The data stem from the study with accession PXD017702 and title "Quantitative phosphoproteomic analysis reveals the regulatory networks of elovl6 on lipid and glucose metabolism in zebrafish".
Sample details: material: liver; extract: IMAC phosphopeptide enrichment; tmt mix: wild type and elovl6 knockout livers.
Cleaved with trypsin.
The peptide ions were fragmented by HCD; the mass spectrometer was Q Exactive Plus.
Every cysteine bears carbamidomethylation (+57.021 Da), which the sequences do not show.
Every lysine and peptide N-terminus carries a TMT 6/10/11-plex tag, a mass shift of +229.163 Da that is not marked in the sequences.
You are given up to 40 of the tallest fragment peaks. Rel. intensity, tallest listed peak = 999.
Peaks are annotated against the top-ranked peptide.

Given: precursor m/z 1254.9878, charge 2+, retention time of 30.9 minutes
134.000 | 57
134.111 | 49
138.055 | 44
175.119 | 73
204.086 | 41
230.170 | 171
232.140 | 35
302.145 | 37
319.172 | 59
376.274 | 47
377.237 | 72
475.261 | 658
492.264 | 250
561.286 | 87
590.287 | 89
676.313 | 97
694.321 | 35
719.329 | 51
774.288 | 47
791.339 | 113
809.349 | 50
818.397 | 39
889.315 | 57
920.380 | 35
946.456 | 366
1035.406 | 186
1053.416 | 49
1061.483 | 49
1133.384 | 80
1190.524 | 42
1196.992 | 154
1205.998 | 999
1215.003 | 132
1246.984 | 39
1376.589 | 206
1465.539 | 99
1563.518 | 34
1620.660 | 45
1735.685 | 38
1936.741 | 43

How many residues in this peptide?
Peptide length = 21 residues.

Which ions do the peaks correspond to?
y1 175.119; whole tag 230.170; y2 232.140; y3-NH3 302.145; y3 319.172; b1 377.237; y5 475.261; b2 492.264; b3-H3PO4 561.286; y6 590.287; b4-H3PO4 676.313; y7 719.329; b4 774.288; b5-H3PO4 791.339; y8 818.397; b5 889.315; b6-H3PO4 920.380; y10 946.456; b7-H3PO4 1035.406; y11 1061.483; b7 1133.384; y12 1190.524; prec-H3PO4(2+) 1205.998; y14 1376.589; b11-H3PO4 1465.539; b11 1563.518; y16 1620.660; y17 1735.685; b16-H3PO4 1936.741

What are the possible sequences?
FDS[+79.9663]DDEDGEEDGAVEDGVSGR (confidence 99%)

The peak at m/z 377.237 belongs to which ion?
Peak at m/z 377.237, assigned b1: the first residue (F), charge 1+.